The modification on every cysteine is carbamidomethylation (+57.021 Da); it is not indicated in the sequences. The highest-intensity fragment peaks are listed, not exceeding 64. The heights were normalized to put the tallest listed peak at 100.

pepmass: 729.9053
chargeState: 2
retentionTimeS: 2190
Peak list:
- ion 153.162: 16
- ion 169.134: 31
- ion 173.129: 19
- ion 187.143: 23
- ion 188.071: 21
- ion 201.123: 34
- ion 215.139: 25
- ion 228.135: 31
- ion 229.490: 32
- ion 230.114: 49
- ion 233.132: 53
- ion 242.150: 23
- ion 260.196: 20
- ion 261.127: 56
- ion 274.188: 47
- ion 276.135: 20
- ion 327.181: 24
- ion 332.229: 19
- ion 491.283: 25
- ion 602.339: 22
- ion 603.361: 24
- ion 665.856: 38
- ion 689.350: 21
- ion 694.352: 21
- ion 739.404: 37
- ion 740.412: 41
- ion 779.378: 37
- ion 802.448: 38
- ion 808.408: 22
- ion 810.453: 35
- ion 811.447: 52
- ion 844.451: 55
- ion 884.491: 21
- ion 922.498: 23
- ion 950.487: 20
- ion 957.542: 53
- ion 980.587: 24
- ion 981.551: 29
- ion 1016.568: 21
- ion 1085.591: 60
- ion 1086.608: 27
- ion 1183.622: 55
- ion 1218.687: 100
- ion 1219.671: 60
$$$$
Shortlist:
  M(ox)LLQILVDQDVR - high
Monoisotopic mass: 1457.7912 Da; Share of listed intensity explained: 22%; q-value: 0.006; Neutral mass: 1457.796 Da; Residues the ladder does not order: M1-L2, L6-D10, V11-R12
Marked peaks: a2 = 233.132; b2 = 261.127; y2 = 274.188; y7 = 844.451; y8 = 957.542; y9 = 1085.591

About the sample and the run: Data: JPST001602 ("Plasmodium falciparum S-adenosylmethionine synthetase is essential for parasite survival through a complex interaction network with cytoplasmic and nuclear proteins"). The sample: organism: Plasmodium falciparum; strain: NF54; extract: streptavidin pull-down of biotinylated proteins; method: nanoLC-MS/MS Orbitrap Exploris 480 DDA positive mode. The digesting enzyme was trypsin. MS/MS fragmentation: HCD.